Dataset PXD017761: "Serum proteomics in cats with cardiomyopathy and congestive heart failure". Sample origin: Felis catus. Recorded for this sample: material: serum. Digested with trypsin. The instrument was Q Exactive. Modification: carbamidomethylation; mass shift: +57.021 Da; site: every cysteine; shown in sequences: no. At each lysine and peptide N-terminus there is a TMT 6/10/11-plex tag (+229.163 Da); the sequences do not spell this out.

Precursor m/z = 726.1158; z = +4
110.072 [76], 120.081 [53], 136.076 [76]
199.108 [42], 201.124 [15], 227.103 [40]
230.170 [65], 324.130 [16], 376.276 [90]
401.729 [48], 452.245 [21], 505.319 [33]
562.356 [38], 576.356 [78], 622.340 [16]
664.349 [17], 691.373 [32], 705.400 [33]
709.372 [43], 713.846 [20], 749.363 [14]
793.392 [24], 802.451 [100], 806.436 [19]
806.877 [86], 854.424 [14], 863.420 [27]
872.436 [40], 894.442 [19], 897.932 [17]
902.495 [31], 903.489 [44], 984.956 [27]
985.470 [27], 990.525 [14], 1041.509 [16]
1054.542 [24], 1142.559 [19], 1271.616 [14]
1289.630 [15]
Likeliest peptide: EFSAETFTFHADLCTLPEAEK, probability 0.99
Molecular formula: C125[13C]8H199N27[15N]2O41S | Bonds covered: 15 of 20 | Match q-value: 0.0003 | Species: Felis catus | Measured neutral mass: 2900.434 Da | Order taken from the database: E1-A4, C14-L16
Annotated peaks:
- 110.072: imm(H)
- 120.081: imm(F)
- 199.108: internal-PE-CO
- 227.103: internal-PE
- 230.170: tag ion
- 324.130: internal-HAD
- 376.276: y1+
- 401.729: y5++
- 505.319: y2+
- 576.356: y3+
- 664.349: b4+
- 705.400: y4+
- 713.846: b10++
- 749.363: b11++
- 793.392: b5+
- 802.451: y5+
- 806.877: b12++
- 863.420: b13++
- 894.442: b6+
- 984.956: b15-H2O++
- 1041.509: b7+
- 1142.559: b8+
- 1271.616: b9-H2O+
- 1289.630: b9+
Likely also present: YAASSYLSLSPNEWK (3+, m/z 725.39): y2+ 562.356, b4+ 622.340, b5+ 709.372, b6+ 872.436, y5+ 902.495